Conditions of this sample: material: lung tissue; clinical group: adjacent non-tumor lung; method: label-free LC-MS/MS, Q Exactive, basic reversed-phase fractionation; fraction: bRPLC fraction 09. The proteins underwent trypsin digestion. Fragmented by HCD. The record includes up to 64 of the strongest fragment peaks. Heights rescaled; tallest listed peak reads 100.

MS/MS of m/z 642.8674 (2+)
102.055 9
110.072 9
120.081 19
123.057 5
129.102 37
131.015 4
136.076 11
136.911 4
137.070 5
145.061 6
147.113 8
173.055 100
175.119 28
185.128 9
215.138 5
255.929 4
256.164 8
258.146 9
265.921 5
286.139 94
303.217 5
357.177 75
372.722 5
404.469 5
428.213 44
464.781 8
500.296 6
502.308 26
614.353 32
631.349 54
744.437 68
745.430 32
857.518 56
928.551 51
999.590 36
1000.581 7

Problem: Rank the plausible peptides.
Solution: [+43.0058]-ELAALLEAQKR
Confidence in the match: 99%
Alternatives: none found

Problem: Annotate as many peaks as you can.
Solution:
102.055	imm. E
145.061	a1
173.055	b1
175.119	y1
185.128	LA internal
256.164	LAA internal
258.146	a2
286.139	b2
303.217	y2
357.177	b3
372.722	y6++
428.213	b4
464.781	y8++
500.296	y9++
502.308	y4
631.349	y5
744.437	y6
857.518	y7
928.551	y8
999.590	y9

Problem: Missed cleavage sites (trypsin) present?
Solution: 1 altogether: after K10.